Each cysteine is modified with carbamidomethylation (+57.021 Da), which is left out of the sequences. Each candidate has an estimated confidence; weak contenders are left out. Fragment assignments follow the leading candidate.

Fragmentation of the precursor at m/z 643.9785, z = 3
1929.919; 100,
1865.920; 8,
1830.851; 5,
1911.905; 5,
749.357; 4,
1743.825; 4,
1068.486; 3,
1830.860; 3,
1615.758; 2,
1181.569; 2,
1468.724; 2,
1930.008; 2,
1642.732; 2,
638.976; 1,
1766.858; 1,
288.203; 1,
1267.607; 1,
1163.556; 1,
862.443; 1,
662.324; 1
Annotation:
ion	m/z
y2	288.203
y5	662.324
y6	749.357
y7	862.443
y12	1468.724
y13	1615.758
y14	1743.825
y15	1830.860
b9	1068.486
b10	1181.569
b14	1642.732
y15-CH4SO	1766.858
b10-H2O	1163.556
p	1929.919
Best candidate: VSQM[Oxidation]TRPDHISNMEIR - 99%
Calculated mass: 1928.9197 Da
Precursor mass error: -3.1 ppm
Share of listed intensity explained: 85%
Precursor neutral mass: 1928.914 Da
Order not fixed by the main ion series: T5-H9, N12-E14, I15-R16

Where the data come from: organism=Akkermansia muciniphila ATCC BAA-835. The sample: strain: ATCC BAA-835; treatment: monoculture; medium: BHI base medium; material: cell pellet; time: 24 h. Digested with trypsin. Analysis was carried out on timsTOF Pro.